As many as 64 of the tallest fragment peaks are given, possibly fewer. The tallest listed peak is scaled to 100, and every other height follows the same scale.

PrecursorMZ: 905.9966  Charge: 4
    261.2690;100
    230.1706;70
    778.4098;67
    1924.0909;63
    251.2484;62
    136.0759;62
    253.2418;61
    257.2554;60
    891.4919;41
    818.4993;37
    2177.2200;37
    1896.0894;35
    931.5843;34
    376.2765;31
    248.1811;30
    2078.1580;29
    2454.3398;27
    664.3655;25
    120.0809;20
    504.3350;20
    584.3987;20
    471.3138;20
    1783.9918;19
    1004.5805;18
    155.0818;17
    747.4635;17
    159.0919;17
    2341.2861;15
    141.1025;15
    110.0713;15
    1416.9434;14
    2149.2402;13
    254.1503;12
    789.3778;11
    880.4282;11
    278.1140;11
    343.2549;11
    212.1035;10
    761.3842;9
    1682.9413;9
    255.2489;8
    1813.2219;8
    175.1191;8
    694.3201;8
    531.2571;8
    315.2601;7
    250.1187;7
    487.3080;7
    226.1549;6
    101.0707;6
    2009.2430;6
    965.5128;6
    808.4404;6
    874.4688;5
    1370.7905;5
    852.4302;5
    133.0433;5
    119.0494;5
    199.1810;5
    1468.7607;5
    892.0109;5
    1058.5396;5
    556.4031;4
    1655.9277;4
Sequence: [TMT6plex]-LQLYAIPARDPSQQLPGVYNYLINC[Carbamidomethyl]QK[TMT6plex]
Reliability: very strong, 99%
Alternative assignments: n/a
Modified residues: a TMT 6/10/11-plex tag on the N-terminus, carbamidomethylation on C25 and a TMT 6/10/11-plex tag on K27
Mass error: -0.5 ppm
Bonds covered: 18 of 26
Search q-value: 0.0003
From protein: Transglutaminase-like domain-containing protein (MGAL_10B086807, A0A8B6H439)
Organism: Mytilus galloprovincialis
Peak labels:
    261.2690;100 = ?
    230.1706;70 = tag ion
    778.4098;67 = y4
    1924.0909;63 = b15
    251.2484;62 = ?
    136.0759;62 = immonium Y
    253.2418;61 = ?
    257.2554;60 = ?
    891.4919;41 = y5
    818.4993;37 = b5
    2177.2200;37 = b18
    1896.0894;35 = a15
    931.5843;34 = b6
    376.2765;31 = y1
    248.1811;30 = ?
    2078.1580;29 = b17
    2454.3398;27 = b20
    664.3655;25 = y3
    120.0809;20 = ?
    504.3350;20 = y2
    584.3987;20 = b3
    471.3138;20 = b2
    1783.9918;19 = ?
    1004.5805;18 = y6
    155.0818;17 = int. PG
    747.4635;17 = b4
    159.0919;17 = ?
    2341.2861;15 = ?
    141.1025;15 = ?
    110.0713;15 = ?
    1416.9434;14 = ?
    2149.2402;13 = a18
    254.1503;12 = int. PGV
    789.3778;11 = ?
    880.4282;11 = ?
    278.1140;11 = int. YN
    343.2549;11 = b1
    212.1035;10 = ?
    761.3842;9 = y4-17
    1682.9413;9 = b13
    255.2489;8 = ?
    1813.2219;8 = ?
    175.1191;8 = ?
    694.3201;8 = int. PGVYNY
    531.2571;8 = int. PGVYN
    315.2601;7 = a1
    250.1187;7 = int. YN-28
    487.3080;7 = y2-17
    226.1549;6 = ?
    101.0707;6 = immonium Q
    2009.2430;6 = ?
    965.5128;6 = ?
    808.4404;6 = ?
    874.4688;5 = y5-17
    1370.7905;5 = b10
    852.4302;5 = ?
    133.0433;5 = immonium C(cam)
    119.0494;5 = ?
    199.1810;5 = ?
    1468.7607;5 = ?
    892.0109;5 = ?
    1058.5396;5 = ?
    556.4031;4 = a3
    1655.9277;4 = ?

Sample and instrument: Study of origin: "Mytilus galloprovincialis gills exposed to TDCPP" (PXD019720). Organism: Mytilus galloprovincialis. Sample conditions: run type: fraction series; material: gills; mixed conditions: control, solvent control (acetone) and TDCPP 10 µg/L at 7 and 28 days; extract: high pH reversed-phase peptide fraction; fraction: fraction 8. Proteins were digested with trypsin. Run on LTQ Orbitrap Elite.